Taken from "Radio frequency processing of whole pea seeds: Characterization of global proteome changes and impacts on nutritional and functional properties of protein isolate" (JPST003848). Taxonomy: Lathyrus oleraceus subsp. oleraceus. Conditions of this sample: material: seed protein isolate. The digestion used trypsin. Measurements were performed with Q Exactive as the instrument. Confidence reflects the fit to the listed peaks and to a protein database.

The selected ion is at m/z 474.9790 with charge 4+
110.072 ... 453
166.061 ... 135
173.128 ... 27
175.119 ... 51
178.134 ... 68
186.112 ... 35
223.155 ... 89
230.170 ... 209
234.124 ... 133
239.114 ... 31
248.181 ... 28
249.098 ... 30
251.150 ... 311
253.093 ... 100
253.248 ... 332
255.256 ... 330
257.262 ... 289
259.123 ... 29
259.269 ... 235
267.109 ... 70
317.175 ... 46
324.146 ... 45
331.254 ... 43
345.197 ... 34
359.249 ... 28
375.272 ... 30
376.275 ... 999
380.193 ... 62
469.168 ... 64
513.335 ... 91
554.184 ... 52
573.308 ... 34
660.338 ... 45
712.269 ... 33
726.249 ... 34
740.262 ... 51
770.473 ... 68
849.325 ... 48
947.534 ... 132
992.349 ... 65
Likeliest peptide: LHEGDDWHDTDTVK[TMT6plex]
Confidence: 0.60
Observed mass: 1895.887 Da
Peak labels: immonium H 110.072; a2 223.155; tag ion 230.170; b2 251.150; y1-NH3 359.249; y1 376.275; b3 380.193; int HDTD 469.168